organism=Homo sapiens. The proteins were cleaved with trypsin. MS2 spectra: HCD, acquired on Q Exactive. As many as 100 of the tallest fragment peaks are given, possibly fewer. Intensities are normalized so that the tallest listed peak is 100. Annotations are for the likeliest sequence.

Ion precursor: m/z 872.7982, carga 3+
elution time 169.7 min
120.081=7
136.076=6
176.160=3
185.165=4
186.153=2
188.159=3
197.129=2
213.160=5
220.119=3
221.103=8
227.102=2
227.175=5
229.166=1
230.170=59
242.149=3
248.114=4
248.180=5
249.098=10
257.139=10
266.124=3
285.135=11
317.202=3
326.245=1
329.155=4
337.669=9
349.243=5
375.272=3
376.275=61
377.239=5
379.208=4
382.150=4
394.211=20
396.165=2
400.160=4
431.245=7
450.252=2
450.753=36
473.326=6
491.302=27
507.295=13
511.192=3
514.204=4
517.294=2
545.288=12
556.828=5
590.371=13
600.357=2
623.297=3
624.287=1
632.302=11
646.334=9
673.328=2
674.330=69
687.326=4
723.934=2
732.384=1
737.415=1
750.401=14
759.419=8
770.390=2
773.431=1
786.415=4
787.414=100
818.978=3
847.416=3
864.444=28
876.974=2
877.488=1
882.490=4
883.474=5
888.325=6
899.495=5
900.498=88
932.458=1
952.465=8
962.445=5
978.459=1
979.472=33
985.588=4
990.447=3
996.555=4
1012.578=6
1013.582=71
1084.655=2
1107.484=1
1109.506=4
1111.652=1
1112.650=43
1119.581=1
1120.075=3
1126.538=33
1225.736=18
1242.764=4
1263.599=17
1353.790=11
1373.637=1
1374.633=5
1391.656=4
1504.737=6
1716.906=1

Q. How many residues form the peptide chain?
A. It contains 18 residues.

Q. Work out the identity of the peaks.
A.
mz,ion
376.275,y1
491.302,y2
590.371,y3
750.401,y4
864.444,y5
979.472,y6
1126.538,y7
1263.599,y8
632.302,y8^2
1391.656,y9
1504.737,y10
1716.906,y12
317.202,b1
431.245,b2
545.288,b3
674.330,b4
787.414,b5
900.498,b6
1013.582,b7
1112.650,b8
1225.736,b9
1353.790,b10
876.974,b13^2
732.384,y4-H2O
847.416,y5-NH3
962.445,y6-NH3
1109.506,y7-NH3
623.297,y8-H2O^2
1373.637,y9-H2O
1374.633,y9-NH3
687.326,y9-H2O^2
770.390,b5-NH3
882.490,b6-H2O
883.474,b6-NH3
996.555,b7-NH3
737.415,b11-NH3^2
517.294,a3
646.334,a4
759.419,a5
985.588,a7
1084.655,a8
185.165,LV-CO internal
213.160,LV internal
227.175,II internal
242.149,LQ internal
257.139,HF-CO internal
266.124,QH internal
285.135,HF internal
326.245,ILV internal
379.208,LQH internal
400.160,HFD internal
514.204,HFDN internal
120.081,immonium F
230.170,tag ion

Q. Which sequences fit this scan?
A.
  [TMT6plex]-SNNEIILVLQHFDNC[Carbamidomethyl]VDK[TMT6plex] | 99%